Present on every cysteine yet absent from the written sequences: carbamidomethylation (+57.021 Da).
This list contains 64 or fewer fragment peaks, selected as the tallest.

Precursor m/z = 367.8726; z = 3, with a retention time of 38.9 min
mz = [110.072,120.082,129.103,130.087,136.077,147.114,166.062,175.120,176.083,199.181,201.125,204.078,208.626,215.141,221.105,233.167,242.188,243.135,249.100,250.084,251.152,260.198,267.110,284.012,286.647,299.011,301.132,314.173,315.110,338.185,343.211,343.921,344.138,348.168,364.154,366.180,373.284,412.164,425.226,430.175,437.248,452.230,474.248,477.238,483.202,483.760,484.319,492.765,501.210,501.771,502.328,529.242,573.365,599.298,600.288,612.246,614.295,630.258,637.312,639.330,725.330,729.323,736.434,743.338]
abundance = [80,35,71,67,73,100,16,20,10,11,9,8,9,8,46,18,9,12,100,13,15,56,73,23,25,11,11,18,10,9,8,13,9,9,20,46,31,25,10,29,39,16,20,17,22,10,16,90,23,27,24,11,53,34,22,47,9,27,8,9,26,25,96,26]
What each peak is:
H immonium	110.072
y1-H2O	129.103
y1-NH3	130.087
Y immonium	136.077
y1	147.114
a2	201.125
int EL-CO	215.141
y2-H2O	242.188
int EL	243.135
int EH-H2O	249.100
y2	260.198
int EH	267.110
int HY	301.132
int AEL	314.173
a3	338.185
b3-H2O	348.168
int YAE	364.154
b3	366.180
y3	373.284
int EHY-H2O	412.164
int EHY	430.175
y7 2+	437.248
int YAEL	477.238
y4-H2O	484.319
y8-H2O 2+	492.765
int EHYA	501.210
y8 2+	501.771
y4	502.328
b4	529.242
y5	573.365
b5	600.288
b6	729.323
y6	736.434
Match: VEHYAELLK (very strong, 99%)
Modifications: none
Chemical formula: C51H80N12O15
Calculated mass: 1100.5866 Da
Error: +8.5 ppm
Share of listed intensity explained: 70%
Bond coverage: 8 of 8
Taxon: Homo sapiens
Residues the ladder does not order: none

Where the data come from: Sampled organism(s): Homo sapiens. How were the ions fragmented? By HCD.